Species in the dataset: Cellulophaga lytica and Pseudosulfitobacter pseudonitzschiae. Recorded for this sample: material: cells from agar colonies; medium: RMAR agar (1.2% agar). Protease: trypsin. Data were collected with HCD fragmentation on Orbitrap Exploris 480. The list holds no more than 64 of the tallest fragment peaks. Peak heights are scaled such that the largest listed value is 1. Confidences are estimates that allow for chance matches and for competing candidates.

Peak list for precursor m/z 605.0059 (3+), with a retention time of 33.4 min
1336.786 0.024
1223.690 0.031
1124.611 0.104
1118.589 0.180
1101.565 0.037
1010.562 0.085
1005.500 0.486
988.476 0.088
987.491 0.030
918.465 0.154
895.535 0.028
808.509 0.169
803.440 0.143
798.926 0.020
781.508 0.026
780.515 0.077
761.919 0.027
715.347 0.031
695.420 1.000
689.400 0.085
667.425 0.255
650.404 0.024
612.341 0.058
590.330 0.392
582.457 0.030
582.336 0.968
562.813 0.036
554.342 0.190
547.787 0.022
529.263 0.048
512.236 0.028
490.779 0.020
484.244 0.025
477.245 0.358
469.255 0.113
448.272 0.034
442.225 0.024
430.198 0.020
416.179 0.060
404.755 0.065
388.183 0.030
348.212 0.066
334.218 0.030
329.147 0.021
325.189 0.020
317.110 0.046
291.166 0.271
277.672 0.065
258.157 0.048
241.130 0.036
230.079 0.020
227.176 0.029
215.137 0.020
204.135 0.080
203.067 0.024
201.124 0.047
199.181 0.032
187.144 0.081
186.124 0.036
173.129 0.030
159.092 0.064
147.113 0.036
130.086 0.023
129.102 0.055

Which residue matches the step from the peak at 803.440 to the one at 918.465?
Between the peaks lies a gap of 115.025, matching aspartate (D), for which the residue mass is 115.027.

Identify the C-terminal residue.
Lysine [K].

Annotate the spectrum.
m/z 695.420: b(7)+
m/z 582.336: b(6)+
m/z 1005.500: y(9)+
m/z 590.330: y(5)+
m/z 477.245: y(4)+
m/z 291.166: y(3)+
m/z 667.425: a(7)+
m/z 554.342: a(6)+
m/z 1118.589: y(10)+
m/z 808.509: b(8)+
m/z 918.465: y(8)+
m/z 803.440: y(7)+
m/z 469.255: b(5)+
m/z 1124.611: b(11)+
m/z 988.476: y(9)-NH3+
m/z 689.400: y(6)+
m/z 1010.562: b(10)+
m/z 204.135: y(2)+
m/z 780.515: a(8)+
m/z 348.212: b(7)++
m/z 404.755: b(8)++
m/z 159.092: immonium W
m/z 416.179: internal-SDNV
m/z 612.341: b(12)++
m/z 129.102: y(1)-H2O+
m/z 258.157: b(2)+
m/z 201.124: internal-LS
m/z 317.110: internal-SDN
m/z 1101.565: y(10)-NH3+
m/z 147.113: y(1)+
m/z 186.124: y(2)-H2O+
m/z 562.813: b(11)++
m/z 241.130: b(2)-NH3+
m/z 448.272: b(9)++
m/z 199.181: internal-II-CO
m/z 1223.690: b(12)+
m/z 173.129: internal-LS-CO
m/z 987.491: y(9)-H2O+
m/z 227.176: internal-II
m/z 895.535: b(9)+
m/z 761.919: b(14)++
m/z 203.067: internal-SD
m/z 130.086: y(1)-NH3+
m/z 329.147: internal-DNV
m/z 230.079: internal-DN
m/z 325.189: internal-PGGI

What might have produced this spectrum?
TRPGGIILSDNVLWSGK
Reliability: 0.99
Could also be: none

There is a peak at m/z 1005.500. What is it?
The ion at m/z 1005.500 is y(9)+, corresponding to the last 9 residues (SDNVLWSGK), charge 1+.